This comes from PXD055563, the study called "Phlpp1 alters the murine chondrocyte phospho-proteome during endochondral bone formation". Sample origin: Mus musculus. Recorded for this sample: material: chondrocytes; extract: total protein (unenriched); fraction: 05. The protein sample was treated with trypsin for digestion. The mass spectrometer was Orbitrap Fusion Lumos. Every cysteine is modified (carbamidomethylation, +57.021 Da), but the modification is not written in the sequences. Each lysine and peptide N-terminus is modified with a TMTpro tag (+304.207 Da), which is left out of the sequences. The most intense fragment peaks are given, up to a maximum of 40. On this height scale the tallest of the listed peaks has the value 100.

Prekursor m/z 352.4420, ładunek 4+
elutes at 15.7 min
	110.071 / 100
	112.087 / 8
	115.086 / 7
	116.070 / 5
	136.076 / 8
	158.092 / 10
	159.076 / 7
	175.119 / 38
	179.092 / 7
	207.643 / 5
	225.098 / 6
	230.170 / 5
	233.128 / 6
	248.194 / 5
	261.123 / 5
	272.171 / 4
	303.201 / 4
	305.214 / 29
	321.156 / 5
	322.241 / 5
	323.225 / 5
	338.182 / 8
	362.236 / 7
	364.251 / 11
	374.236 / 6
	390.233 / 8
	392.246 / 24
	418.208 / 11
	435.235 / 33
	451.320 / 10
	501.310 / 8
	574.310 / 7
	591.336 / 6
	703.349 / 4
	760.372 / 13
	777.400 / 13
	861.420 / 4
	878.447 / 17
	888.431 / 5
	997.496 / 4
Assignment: SHTGERPYR - 99%
Modified residues: only the fixed ones
Mass error: +0.1 ppm
Bond coverage: 7 of 8
Observed mass: 1405.739 Da
Peak labels:
175.119 y_1
338.182 y_2
435.235 y_3
591.336 y_4
777.400 y_6
878.447 y_7
392.246 b_1
158.092 y_1-NH3
321.156 y_2-NH3
418.208 y_3-NH3
574.310 y_4-NH3
703.349 y_5-NH3
760.372 y_6-NH3
861.420 y_7-NH3
997.496 y_8-H2O
364.251 a_1
501.310 a_2
159.076 int(TG)
233.128 int(PY-CO)
261.123 int(PY)
110.071 imm(H)
112.087 imm(R-NH3)
136.076 imm(Y)
305.214 whole tag